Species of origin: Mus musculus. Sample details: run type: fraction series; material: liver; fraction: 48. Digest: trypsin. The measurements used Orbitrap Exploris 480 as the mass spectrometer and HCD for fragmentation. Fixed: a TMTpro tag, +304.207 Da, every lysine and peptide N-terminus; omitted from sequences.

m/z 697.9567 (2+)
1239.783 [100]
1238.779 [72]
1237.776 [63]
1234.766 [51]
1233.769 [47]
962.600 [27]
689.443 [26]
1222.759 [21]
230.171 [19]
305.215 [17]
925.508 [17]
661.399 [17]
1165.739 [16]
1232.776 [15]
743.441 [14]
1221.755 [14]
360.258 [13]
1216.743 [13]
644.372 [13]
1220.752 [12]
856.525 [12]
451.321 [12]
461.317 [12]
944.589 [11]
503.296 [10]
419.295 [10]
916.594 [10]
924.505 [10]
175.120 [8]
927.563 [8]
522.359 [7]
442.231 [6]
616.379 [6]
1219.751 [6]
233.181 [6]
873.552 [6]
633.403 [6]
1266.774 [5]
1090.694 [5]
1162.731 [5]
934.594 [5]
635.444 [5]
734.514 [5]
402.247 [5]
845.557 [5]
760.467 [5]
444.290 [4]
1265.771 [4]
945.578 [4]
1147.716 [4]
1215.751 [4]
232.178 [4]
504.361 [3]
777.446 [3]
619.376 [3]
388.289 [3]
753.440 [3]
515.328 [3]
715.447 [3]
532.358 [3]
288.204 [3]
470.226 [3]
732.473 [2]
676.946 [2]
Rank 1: RAEVLAK, probability 0.90 / RAEVIAK, probability 0.05
Calculated mass: 1393.8902 Da; Backbone bonds with an ion: 6 of 6; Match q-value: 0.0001
Assignments, taking the likeliest candidate:
whole tag	305.215
y1	451.321
b1	461.317
a2	504.361
b2-NH3	515.328
y2	522.359
b2	532.358
a3	633.403
y3	635.444
b3-NH3	644.372
b3	661.399
p-NH3²⁺	689.443
a4	732.473
y4	734.514
b4-NH3	743.441
b4	760.467
a5	845.557
b5-NH3	856.525
b5	873.552
a6	916.594
b6-NH3	927.563
y6	934.594
b6	944.589